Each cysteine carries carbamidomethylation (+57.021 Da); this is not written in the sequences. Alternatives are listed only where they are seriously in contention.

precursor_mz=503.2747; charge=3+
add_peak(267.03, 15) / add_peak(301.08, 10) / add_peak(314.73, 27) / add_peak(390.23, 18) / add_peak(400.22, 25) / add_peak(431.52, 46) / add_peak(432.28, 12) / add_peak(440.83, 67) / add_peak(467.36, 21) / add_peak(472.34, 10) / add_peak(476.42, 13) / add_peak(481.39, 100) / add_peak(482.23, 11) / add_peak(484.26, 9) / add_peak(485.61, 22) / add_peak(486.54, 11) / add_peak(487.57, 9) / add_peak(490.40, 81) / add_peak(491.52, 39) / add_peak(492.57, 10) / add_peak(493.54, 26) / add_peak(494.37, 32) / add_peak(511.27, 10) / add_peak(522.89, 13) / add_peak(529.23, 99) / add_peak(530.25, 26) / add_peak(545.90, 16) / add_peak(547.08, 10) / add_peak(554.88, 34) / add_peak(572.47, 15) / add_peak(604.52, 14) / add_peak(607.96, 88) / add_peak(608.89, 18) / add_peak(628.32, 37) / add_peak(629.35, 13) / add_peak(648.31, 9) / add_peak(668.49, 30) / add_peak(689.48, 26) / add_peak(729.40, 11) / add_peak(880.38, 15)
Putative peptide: VVHASDK(ac)TVEVKPG (confidence 0.99)
Matched intensity: 58%
Cleavages seen: 6 of 13
Source protein: Histone acetyltransferase p300 (EP300, Q09472)
Species: Homo sapiens
Precursor neutral mass: 1506.802 Da
Assignments: 301.08 y3 | 314.73 y6^2 | 390.23 b7^2 | 400.22 y4 | 440.83 b8^2 | 481.39 b9-18^2 | 490.40 b9^2 | 511.27 y5-18 | 529.23 y5 | 530.25 y5 M+1 | 545.90 b10-18^2 | 554.88 b10^2 | 604.52 b11^2 | 628.32 y6 | 629.35 y6 M+1 | 668.49 b12^2 | 729.40 y7 | 880.38 b8

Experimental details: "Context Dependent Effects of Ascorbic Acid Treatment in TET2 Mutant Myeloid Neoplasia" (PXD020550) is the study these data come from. Sample source (organism): Homo sapiens. Proteolysis was carried out with trypsin. How were the spectra acquired? On LTQ Orbitrap Elite, using CID. The fragment scans are low resolution (about ±0.5 m/z).